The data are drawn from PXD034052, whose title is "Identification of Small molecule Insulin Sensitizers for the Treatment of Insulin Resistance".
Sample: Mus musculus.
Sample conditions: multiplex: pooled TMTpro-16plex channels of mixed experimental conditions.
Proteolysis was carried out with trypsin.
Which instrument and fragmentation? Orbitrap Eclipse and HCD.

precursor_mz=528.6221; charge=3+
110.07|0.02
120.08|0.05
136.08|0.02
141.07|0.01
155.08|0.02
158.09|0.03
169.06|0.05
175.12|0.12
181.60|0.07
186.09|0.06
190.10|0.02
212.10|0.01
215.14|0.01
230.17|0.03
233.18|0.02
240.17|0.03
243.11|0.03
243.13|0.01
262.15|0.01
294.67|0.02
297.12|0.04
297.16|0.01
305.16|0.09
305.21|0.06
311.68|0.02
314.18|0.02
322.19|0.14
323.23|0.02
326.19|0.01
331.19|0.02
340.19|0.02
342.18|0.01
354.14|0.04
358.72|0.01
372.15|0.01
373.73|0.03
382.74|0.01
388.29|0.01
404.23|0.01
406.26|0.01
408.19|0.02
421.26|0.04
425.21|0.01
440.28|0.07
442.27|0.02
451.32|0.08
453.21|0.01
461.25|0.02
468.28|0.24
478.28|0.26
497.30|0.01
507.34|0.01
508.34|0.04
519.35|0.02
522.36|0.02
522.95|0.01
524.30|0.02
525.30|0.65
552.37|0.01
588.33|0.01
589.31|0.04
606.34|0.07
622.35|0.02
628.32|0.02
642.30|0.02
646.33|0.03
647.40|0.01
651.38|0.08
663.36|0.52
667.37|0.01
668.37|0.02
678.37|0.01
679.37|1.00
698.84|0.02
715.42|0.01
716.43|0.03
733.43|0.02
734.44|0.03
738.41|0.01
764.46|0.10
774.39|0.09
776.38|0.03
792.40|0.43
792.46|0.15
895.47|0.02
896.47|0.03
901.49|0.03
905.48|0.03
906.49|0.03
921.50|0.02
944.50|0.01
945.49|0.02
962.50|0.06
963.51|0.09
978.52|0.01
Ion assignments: 175.12 y1+ +R; 322.19 y2+ +F; 421.26 y3+ +V; 478.28 y4+ +G; 606.34 y5+ +Q; 663.36 y6+ +G; 792.40 y7+ +E; 905.48 y8+ +I; 962.50 y9+ +G; 468.28 b1+ +[TMTpro]-Y; 525.30 b2+ +G; 622.35 b3+ +P; 679.37 b4+ +G; 792.46 b5+ +I; 921.50 b6+ +E; 978.52 b7+ +G; 158.09 y1-NH3+; 305.16 y2-NH3+; 404.23 y3-NH3+; 461.25 y4-NH3+; 589.31 y5-NH3+; 646.33 y6-NH3+; 774.39 y7-H2O+; 944.50 y9-H2O+; 440.28 a1+; 497.30 a2+; 651.38 a4+; 764.46 a5+; 155.08 int GP; 186.09 int GQ; 212.10 int GPG; 215.14 int IE-CO; 243.11 int GQG; 243.13 int IE; 342.18 int GQGV; 372.15 int EGQG; 120.08 immonium F; 136.08 immonium Y; 305.21 tag ion
Shortlist:
1) [TMTpro]-YGPGIEGQGVFR (99%)
Chemical formula: C66[13C]7H111N17[15N]2O20 | Calculated mass: 1582.8428 Da | Backbone bonds with an ion: 11 of 11 | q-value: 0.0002 | Observed mass: 1582.844 Da | Termini: one end was not made by the enzyme